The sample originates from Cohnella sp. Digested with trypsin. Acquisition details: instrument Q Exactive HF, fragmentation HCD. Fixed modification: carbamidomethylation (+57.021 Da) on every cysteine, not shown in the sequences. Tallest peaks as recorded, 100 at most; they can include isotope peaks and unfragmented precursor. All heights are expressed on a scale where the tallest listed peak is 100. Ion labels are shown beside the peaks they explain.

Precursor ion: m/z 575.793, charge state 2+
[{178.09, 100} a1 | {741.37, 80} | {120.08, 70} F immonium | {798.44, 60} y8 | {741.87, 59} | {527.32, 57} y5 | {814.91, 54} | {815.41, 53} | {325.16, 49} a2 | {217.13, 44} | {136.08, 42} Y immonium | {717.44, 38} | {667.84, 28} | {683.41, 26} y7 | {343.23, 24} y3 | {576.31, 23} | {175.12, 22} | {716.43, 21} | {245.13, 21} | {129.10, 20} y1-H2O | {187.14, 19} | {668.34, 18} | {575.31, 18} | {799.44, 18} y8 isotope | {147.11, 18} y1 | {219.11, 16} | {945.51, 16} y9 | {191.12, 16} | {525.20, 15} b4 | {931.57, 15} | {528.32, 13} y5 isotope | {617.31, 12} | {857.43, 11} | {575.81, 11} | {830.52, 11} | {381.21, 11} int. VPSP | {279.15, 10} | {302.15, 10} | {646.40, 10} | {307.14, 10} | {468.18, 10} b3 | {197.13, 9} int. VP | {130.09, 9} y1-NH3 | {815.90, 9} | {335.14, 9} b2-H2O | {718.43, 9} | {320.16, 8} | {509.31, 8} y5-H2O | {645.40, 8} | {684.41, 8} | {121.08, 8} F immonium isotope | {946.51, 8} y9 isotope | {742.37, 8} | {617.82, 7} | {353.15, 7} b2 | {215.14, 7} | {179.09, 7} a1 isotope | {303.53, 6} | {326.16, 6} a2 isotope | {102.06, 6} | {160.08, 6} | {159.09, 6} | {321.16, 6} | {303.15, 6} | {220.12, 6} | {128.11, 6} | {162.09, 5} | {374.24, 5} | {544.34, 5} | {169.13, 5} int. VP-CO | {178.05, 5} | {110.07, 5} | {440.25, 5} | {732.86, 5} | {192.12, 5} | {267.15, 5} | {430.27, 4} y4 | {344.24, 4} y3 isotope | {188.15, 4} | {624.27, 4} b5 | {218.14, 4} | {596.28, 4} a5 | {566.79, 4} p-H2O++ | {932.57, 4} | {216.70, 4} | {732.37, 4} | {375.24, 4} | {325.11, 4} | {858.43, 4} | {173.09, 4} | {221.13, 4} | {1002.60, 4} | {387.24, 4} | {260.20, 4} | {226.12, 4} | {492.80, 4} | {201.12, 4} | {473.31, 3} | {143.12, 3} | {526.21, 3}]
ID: [Acetyl]-YFDGVPSPVK
Probability: 85%
Next best: none
Elemental formula: C55H79N11O16 | Calculated mass: 1149.5706 Da | Share of listed intensity explained: 43% | Backbone bonds with an ion: 8 of 9 | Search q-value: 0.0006 | Measured neutral mass: 1149.571 Da | Residues the ladder does not order: P8-V9